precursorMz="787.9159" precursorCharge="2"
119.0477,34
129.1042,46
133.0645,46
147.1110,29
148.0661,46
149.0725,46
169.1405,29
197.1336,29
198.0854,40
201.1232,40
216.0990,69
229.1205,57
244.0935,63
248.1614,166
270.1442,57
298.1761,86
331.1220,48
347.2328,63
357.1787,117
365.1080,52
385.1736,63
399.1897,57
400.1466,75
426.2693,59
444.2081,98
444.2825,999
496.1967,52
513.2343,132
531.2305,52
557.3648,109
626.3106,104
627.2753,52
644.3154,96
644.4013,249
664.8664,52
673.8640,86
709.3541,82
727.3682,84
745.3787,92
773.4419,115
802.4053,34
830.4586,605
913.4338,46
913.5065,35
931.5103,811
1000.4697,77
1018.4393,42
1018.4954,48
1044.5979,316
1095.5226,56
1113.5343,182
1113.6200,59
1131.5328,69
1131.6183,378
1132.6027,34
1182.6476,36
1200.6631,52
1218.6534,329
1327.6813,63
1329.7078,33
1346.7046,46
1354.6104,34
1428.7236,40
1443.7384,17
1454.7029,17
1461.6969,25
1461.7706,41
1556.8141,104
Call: IDQSSLTGESIPVTK, probability 0.50; or IDQSSLTGESLPVTK, probability 0.50
The sequence fits with Ile and with Leu.
Precursor neutral mass: 1573.817 Da
Marked peaks, assuming the first:
y1-H2O	129.1042
y1	147.1110
a2	201.1232
int. QS	216.0990
b2	229.1205
int. DQ	244.0935
y2	248.1614
int. SIP	298.1761
y3	347.2328
b3	357.1787
y4-H2O	426.2693
b4	444.2081
y4	444.2825
b5-H2O	513.2343
b5	531.2305
y5	557.3648
b6-H2O	626.3106
b6	644.3154
y6	644.4013
y13-H2O++	664.8664
y13++	673.8640
b7-H2O	727.3682
b7	745.3787
y7	773.4419
b8	802.4053
y8	830.4586
b9-H2O	913.4338
y9-H2O	913.5065
y9	931.5103
b10-H2O	1000.4697
y10	1044.5979
b11-H2O	1113.5343
y11-H2O	1113.6200
b11	1131.5328
y11	1131.6183
y12-H2O	1200.6631
y12	1218.6534
b13	1327.6813
y13-NH3	1329.7078
y13	1346.7046
b14	1428.7236
y14-H2O	1443.7384
y14	1461.7706

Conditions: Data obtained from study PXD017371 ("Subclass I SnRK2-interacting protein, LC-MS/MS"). Sample origin: Arabidopsis thaliana. Subclass I SnRK2-GFP or GFP-only expressing Arabidopsis seedlings were treated with mannitol and immunoprecipitated with anti-GFP beads to find interacting proteins. Identified by LC-MS/MS, with GFP-only plants as the control for nonspecific binders. Recorded for this sample: material: seedlings, GFP immunoprecipitate; extract: anti-GFP co-immunoprecipitation. Peptides were generated by digestion with trypsin. Instrument | TripleTOF 5600.